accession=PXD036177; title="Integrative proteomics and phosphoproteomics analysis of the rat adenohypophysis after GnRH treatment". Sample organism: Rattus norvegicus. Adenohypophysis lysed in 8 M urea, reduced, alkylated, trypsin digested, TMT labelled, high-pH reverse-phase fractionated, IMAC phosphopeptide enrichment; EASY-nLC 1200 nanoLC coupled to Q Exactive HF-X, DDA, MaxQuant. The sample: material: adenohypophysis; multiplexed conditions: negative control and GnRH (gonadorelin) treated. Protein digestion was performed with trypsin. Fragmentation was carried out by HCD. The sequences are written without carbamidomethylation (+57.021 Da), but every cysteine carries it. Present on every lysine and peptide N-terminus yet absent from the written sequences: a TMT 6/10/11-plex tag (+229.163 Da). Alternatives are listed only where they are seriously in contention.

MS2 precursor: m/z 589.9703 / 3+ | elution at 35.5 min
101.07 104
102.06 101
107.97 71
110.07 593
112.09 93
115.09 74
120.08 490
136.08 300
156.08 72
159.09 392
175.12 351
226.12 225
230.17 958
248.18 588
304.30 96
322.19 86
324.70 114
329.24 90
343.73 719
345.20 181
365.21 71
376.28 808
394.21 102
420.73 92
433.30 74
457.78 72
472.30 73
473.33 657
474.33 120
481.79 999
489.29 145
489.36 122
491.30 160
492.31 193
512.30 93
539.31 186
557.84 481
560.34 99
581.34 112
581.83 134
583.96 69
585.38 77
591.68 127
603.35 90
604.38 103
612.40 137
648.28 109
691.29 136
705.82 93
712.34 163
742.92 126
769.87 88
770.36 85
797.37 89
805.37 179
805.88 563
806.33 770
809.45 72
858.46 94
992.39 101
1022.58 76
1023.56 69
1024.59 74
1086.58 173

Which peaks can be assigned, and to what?
y(5) 2+ (481.79); cleaved tag (230.17); y(1) (376.28); b(5) (806.33); y(2) (473.33); imm. F (120.08); imm. W (159.09); y(6) 2+ (539.31); b(1) (345.20); y(9) 2+ (712.34); y(3)-NH3 (612.40); b(4) (691.29); b(8) 2+ (648.28); imm. E (102.06); b(6) (992.39); imm. R-NH3 (112.09); precursor-H2O 3+ (583.96)

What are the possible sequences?
- DCGEDWFRPK [firm, 99%]